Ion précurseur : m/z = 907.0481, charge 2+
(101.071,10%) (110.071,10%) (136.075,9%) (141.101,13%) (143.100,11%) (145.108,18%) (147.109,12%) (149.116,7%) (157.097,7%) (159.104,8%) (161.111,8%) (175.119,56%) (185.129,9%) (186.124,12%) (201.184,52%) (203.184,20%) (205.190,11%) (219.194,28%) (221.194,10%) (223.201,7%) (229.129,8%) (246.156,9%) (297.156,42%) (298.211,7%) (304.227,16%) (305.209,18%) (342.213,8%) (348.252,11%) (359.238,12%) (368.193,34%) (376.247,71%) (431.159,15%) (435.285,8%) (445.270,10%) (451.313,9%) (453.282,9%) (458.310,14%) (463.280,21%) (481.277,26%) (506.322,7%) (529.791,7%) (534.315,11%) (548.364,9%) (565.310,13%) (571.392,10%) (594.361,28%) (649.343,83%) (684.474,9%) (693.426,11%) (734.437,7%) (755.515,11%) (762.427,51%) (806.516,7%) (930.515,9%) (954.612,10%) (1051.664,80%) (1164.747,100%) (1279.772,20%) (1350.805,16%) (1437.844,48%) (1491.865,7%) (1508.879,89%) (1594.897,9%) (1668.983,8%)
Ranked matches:
  (+304.21)-ASADLPAQALLVLAR, very strong, 99%
Mods: an iTRAQ 8-plex tag on the N-terminus; Formula: C74[13C]7H141N22[15N]O23; Theoretical neutral mass: 1812.0776 Da; Mass error: +2.2 ppm; Bonds covered: 14 of 14; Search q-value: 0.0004; From protein: Uncharacterized protein (PHATRDRAFT_47656, B7G4F6); Residues: 1105-1119; Species: Phaeodactylum tricornutum; Order not fixed by the main ion series: none
What each peak is: imm(Q) = 101.07 | y_1 = 175.12 | int. AL = 185.13 | y_2-17 = 229.13 | y_2 = 246.16 | int. PAQ = 297.16 | int. ALL = 298.21 | y_3-17 = 342.21 | a_1 = 348.25 | y_3 = 359.24 | int. PAQA = 368.19 | b_1 = 376.25 | a_2 = 435.29 | b_2-18 = 445.27 | y_4 = 458.31 | b_2 = 463.28 | int. PAQAL = 481.28 | a_3 = 506.32 | b_3 = 534.32 | y_5 = 571.39 | int. PAQALL = 594.36 | b_4 = 649.34 | y_6 = 684.47 | a_5 = 734.44 | y_7 = 755.52 | b_5 = 762.43 | b_7 = 930.52 | y_9 = 954.61 | y_10 = 1051.66 | y_11 = 1164.75 | y_12 = 1279.77 | y_13 = 1350.81 | y_14 = 1437.84

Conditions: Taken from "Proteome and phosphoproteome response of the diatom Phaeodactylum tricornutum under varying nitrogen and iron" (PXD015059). The sample analysed here came from Phaeodactylum tricornutum. Sample conditions: material: cells. Digestion: trypsin. These spectra were measured on LTQ Orbitrap Velos.